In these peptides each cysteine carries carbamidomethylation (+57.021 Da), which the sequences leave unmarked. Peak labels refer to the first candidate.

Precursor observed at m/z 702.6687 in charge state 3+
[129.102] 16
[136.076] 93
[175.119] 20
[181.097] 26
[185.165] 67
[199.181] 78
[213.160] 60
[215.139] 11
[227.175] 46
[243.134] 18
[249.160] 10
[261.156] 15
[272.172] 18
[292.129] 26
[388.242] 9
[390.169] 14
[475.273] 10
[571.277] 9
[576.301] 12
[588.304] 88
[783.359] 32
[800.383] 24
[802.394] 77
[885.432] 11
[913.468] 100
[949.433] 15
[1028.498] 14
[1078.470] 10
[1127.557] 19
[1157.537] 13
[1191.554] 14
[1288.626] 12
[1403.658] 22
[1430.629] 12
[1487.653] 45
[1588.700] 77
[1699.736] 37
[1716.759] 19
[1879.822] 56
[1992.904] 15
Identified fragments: 175.119 -> y1 +R | 272.172 -> y2 +P | 588.304 -> y4 +CR | 800.383 -> y6 +PD | 913.468 -> y7 +L | 1028.498 -> y8 +D | 1157.537 -> y9 +E | 1430.629 -> y12 +GSE | 1487.653 -> y13 +G | 1588.700 -> y14 +T | 1716.759 -> y15 +Q | 1879.822 -> y16 +Y | 1992.904 -> y17 +L | 227.175 -> b2 +IL | 1403.658 -> b13 | 571.277 -> y4-NH3 | 783.359 -> y6-NH3 | 1699.736 -> y15-NH3 | 199.181 -> a2 | 292.129 -> internal-YQ | 136.076 -> imm Y
Peptide call: ILYQTGGSEEDLPDCRPR (99%)
Modified residues: only the fixed ones; Elemental formula: C88H140N26O32S; Theoretical neutral mass: 2104.9848 Da; Explained intensity: 67%; Backbone bonds with an ion: 14 of 17; Taxon: Spodoptera frugiperda; Residues the ladder does not order: G7-E9, C15-R16

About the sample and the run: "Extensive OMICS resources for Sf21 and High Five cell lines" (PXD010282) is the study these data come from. The study's record names Spodoptera frugiperda and Trichoplusia ni. Sample conditions: strain: Sf21; material: cells; extract: tryptic peptides, high pH reversed-phase prefractionated; method: MaxQuant Andromeda peak list, HCD FTMS. The digest was prepared with trypsin. The peak lists were processed by MaxQuant, which moves fragments of known charge to their 1+ m/z.